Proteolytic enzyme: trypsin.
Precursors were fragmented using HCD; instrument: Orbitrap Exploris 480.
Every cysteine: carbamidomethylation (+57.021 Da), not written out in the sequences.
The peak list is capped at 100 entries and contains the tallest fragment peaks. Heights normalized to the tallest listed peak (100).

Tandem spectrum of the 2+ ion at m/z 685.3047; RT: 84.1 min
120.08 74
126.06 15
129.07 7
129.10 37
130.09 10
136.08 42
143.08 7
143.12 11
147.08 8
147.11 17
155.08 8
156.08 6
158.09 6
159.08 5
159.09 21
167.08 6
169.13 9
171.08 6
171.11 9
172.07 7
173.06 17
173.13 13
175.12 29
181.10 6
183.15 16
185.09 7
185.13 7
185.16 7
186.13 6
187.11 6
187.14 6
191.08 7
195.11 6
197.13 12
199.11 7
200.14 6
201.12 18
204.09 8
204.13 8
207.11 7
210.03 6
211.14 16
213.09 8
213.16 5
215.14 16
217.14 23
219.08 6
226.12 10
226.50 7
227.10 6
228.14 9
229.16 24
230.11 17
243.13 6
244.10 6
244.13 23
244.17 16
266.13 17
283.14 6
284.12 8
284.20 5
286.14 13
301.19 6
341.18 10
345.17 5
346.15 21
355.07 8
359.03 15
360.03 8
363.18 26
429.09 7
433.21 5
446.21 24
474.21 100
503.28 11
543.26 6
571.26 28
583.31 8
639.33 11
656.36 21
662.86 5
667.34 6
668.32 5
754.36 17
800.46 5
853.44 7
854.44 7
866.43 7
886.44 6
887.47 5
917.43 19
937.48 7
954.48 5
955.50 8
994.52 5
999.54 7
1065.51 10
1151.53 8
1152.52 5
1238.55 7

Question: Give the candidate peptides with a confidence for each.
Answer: MSSFYGNFFNR (99%)

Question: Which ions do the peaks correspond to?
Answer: 120.08 = immonium F, 136.08 = immonium Y, 158.09 = y1-NH3, 175.12 = y1, 191.08 = a2, 219.08 = b2, 583.31 = y4, 754.36 = y6, 917.43 = y7, 1151.53 = y9, 1238.55 = y10

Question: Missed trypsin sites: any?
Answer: None present.

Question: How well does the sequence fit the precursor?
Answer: Theoretical m/z 685.3033; mass error +2.0 ppm.